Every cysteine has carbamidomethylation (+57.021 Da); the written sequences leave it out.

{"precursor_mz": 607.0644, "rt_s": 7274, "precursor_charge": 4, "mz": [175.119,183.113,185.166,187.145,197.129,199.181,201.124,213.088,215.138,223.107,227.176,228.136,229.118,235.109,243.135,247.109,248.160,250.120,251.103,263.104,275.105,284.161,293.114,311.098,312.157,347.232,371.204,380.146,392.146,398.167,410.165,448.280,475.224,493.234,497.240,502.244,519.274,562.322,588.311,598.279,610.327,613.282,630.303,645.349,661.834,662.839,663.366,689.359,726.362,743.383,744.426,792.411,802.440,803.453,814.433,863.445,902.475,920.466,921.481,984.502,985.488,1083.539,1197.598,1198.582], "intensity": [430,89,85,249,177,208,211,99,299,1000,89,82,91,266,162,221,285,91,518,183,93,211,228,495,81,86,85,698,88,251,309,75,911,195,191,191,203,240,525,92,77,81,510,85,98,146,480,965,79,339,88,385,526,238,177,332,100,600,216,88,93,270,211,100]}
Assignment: KNQMQIASTLLNYGAETNTVTK
Posterior probability: 99%
PTMs: none | Molecular formula: C103H173N29O36S | Calculated mass: 2424.2319 Da | Intensity explained: 30% | Cleavages seen: 15 of 21 | Protein match: Ankyrin-2 (Ank2, Q8C8R3) | Position in protein: 639-660 | Organism: Mus musculus | Observed mass: 2424.228 Da
Fragment annotation:
mz,ion
248.160,y2
347.232,y3
371.204,b3
448.280,y4
493.234,b9-NH3²⁺
502.244,b4
562.322,y5
613.282,b5-NH3
630.303,b5
645.349,y6-H2O
663.366,y6
726.362,b6-NH3
743.383,b6
792.411,y7
814.433,b7
863.445,y8
902.475,y9-H2O
920.466,y9
984.502,b9-H2O
985.488,b9-NH3
1083.539,y10
1197.598,y11

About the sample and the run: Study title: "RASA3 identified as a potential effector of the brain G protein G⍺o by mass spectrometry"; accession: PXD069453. Sample: Mus musculus. The sample: material: whole brain lysate immunoprecipitate; treatment: anti-Gαo IP, GTPγS; dose: 100 µM nucleotide; extract: gel plug in-gel tryptic digest. Proteins were subjected to digestion with trypsin. Instrument: Q Exactive Plus (fragmentation by HCD).